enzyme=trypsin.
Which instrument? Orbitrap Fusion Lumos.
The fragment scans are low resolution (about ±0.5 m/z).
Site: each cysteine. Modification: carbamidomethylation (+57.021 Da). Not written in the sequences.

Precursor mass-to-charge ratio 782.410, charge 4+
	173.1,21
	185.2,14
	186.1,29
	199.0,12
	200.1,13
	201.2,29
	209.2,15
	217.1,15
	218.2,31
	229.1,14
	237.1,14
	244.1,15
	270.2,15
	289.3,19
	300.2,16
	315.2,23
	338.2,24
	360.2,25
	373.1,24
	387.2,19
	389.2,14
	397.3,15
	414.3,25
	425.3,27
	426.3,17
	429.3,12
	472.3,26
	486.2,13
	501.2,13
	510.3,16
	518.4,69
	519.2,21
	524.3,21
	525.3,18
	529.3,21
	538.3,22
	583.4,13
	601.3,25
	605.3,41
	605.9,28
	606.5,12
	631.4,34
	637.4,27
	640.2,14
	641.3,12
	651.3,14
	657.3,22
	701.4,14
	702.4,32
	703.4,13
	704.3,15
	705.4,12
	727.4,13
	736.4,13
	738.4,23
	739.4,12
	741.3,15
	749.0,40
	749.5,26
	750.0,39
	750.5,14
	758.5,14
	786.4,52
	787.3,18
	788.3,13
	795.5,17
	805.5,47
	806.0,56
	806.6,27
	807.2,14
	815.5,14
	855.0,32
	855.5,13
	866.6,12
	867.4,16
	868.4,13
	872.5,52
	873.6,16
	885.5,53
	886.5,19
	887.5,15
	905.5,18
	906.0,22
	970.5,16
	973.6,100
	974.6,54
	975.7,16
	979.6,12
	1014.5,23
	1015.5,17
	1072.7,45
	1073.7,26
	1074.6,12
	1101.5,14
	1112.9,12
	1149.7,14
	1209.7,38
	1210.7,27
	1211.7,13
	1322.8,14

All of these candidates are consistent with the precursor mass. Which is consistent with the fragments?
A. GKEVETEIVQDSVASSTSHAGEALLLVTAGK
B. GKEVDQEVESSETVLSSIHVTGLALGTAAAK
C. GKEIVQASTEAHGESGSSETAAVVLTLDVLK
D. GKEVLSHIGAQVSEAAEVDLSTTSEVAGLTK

B

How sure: 99%
Peak assignments: 186.1 b2, 218.2 y2, 289.3 y3, 315.2 b3, 360.2 y4, 397.3 b4-NH3, 414.3 b4, 518.4 y6, 519.2 y6 isotope, 529.3 b5, 605.3 y13 2+, 631.4 y7, 657.3 b6, 702.4 y8, 703.4 y8 isotope, 749.0 y16 2+, 786.4 b7, 787.3 b7 isotope, 805.5 y17 2+, 815.5 y9, 855.0 y18 2+, 867.4 b8-H2O, 872.5 y10, 873.6 y10 isotope, 885.5 b8, 886.5 b8 isotope, 905.5 y19 2+ or y27 3+, 970.5 y20 2+ or b29 3+, 973.6 y11, 974.6 y11 isotope, 1014.5 b9, 1015.5 b9 isotope, 1072.7 y12, 1073.7 y12 isotope, 1101.5 b10, 1209.7 y13, 1210.7 y13 isotope, 1322.8 y14